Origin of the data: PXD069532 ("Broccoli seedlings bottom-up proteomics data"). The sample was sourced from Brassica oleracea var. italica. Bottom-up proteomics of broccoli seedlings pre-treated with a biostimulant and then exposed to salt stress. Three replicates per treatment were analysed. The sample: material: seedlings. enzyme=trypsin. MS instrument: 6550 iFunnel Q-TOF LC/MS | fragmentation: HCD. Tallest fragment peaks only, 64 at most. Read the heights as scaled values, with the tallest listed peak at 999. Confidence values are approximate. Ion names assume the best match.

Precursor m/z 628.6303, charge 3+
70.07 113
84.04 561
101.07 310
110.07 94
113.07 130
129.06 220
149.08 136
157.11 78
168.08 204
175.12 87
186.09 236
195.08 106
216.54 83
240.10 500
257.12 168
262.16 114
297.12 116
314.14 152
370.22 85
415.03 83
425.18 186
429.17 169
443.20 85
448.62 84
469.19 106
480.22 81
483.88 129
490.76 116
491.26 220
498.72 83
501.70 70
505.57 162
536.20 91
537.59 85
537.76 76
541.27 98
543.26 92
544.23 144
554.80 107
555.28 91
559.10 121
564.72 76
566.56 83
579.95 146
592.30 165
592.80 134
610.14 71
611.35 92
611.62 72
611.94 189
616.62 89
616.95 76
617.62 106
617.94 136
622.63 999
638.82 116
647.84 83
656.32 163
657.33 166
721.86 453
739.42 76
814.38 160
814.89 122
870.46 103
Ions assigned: 622.63 parent-H2O^3, 84.04 imm Q-NH3, 240.10 b2-NH3, 721.86 y12^2, 491.26 y8-NH3^2, 425.18 b4-NH3, 257.12 b2, 592.30 y10^2, 814.38 y14^2, 314.14 b3, 490.76 y8-H2O^2, 297.12 b3-NH3, 262.16 y2, 870.46 y7, 110.07 imm H, 543.26 y14^3, 611.35 y5, 555.28 y9-NH3^2, 175.12 y1, 370.22 y6^2, 739.42 y6
Sequence: QQGQMQGQQMQHVISR
Conf.: confident
Runners-up: none
Modified residues: none
Monoisotopic mass: 1882.8890 Da
Precursor error: -10.6 ppm
Bond coverage: 9 of 15
From protein: Bifunctional inhibitor/plant lipid transfer protein/seed storage helical domain-containing protein (BOLC1T02261H, A0A3P6FZS1)
Residues: 134-149